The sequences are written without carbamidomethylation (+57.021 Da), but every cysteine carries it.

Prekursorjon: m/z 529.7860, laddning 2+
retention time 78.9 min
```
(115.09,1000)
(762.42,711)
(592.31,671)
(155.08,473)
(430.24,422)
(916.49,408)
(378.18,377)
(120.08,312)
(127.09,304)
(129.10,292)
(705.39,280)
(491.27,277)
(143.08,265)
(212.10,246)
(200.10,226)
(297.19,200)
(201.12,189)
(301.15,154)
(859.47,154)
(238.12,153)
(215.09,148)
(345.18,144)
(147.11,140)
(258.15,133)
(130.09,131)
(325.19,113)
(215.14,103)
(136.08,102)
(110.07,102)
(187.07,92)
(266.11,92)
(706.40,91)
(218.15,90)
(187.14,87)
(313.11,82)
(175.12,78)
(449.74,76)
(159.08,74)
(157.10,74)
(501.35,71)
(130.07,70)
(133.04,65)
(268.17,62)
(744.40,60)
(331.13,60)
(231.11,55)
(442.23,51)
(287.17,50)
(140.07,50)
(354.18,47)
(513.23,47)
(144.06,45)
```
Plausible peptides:
  [Carbamyl]-VGPGLTLCAK: fairly confident
Precursor mass error: -1.5 ppm | Explained intensity: 74% | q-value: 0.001 | Residues whose order the peaks leave open: none
Identified fragments: 147.11 y1, 218.15 y2, 378.18 y3, 491.27 y4, 592.31 y5, 705.39 y6, 762.42 y7, 859.47 y8, 430.24 y8(2+), 916.49 y9, 143.08 b1, 200.10 b2, 354.18 b4, 129.10 y1-H2O, 130.09 y1-NH3, 201.12 y2-NH3, 744.40 y7-H2O, 449.74 y9-H2O(2+), 115.09 a1, 127.09 internal GP-CO, 155.08 internal GP, 187.14 internal LT-CO, 212.10 internal GPG, 215.14 internal LT, 268.17 internal PGL, 325.19 internal GPGL, 133.04 Imm-C(cam)

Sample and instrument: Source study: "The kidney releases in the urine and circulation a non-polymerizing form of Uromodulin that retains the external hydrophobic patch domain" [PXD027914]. The sample material stems from Homo sapiens. Conditions of this sample: material: urine; method: Orbitrap Exploris 480, FAIMS 3 compensation voltages, 180 min gradient. Protease used: trypsin. Ion dissociation was performed by HCD.